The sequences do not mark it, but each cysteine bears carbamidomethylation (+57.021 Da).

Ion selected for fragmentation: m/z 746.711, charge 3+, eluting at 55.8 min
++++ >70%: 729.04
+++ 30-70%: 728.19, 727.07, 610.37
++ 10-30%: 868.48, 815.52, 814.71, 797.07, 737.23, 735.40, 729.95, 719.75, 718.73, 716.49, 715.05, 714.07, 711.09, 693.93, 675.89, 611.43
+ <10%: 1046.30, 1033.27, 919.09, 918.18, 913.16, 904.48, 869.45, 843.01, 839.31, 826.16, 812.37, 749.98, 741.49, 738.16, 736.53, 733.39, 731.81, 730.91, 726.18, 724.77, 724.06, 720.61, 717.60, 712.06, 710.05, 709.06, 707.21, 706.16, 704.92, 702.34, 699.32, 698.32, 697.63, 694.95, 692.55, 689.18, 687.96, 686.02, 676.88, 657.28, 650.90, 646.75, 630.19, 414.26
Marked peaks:
414.26 y4+
610.37 y6+ +PV
741.49 y7+ +M
812.37 y8+ +A
657.28 y13++
686.02 y14++ +G
698.32 b6+
868.48 b8+ +GL
714.07 b14++
913.16 b18++
611.43 y6+ 13C
699.32 b6+ 13C
869.45 b8+ 13C
Best match: (+42.01)-AARDELGLGGDSLEAMPVPAAR
P(correct): 0.90
Elemental formula: C94H156N28O33S
Monoisotopic mass: 2237.1110 Da
Explained intensity: 18%
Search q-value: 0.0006
Protein: Isoform 9 of Zinc finger protein 185 (ZNF185, O15231-9)

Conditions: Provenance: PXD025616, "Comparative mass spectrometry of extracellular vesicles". Species listed for the study: Homo sapiens and Mus musculus. ITGAV immunoprecipitation with biotinylated antibody and streptavidin magnetic beads; SDS-PAGE in-gel trypsin digestion; nanoLC C18 120 min gradient; Orbitrap Fusion positive-mode DDA, FT MS1 and ion-trap CID MS2. The digestion used trypsin. Recorded with CID fragmentation (instrument: Orbitrap Fusion Lumos). Fragments were measured at unit resolution, so match them within 0.5 m/z.